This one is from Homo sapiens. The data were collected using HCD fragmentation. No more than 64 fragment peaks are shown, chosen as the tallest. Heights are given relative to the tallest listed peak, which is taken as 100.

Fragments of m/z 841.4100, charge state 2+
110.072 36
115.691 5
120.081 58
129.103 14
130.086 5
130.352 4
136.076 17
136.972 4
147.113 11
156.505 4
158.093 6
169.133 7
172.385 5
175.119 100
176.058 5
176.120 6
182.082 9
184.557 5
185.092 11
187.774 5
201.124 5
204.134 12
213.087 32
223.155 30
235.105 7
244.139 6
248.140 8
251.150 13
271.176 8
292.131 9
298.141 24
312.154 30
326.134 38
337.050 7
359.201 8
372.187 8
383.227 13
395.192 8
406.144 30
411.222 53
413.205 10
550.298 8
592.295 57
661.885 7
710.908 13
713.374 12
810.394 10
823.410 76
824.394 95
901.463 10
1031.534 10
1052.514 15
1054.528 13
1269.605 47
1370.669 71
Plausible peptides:
* DPVTSQNVQYFLDR, probability 99%
Molecular formula: C74H112N20O25
Calculated monoisotopic mass: 1680.8107 Da
Share of listed intensity explained: 39%
Bonds covered: 7 of 13
Protein: [Pyruvate dehydrogenase (acetyl-transferring)] kinase isozyme 1, mitochondrial (PDK1, Q15118)
Residues: 170-183
Protein's organism: Homo sapiens
Neutral mass: 1680.805 Da
Order not shown by the fragments: D1-P2, S5-Q6, N7-Q9, F11-D13
Annotation:
120.081 → imm(F)
136.076 → imm(Y)
158.093 → y(1)-NH3
175.119 → y(1)
176.120 → y(1) 13C
185.092 → a(2)
201.124 → internal VT
213.087 → b(2)
292.131 → internal QY
312.154 → b(3)
395.192 → b(4)-H2O
413.205 → b(4)
550.298 → y(4)
713.374 → y(5)
1054.528 → y(8)
1269.605 → y(10)
1370.669 → y(11)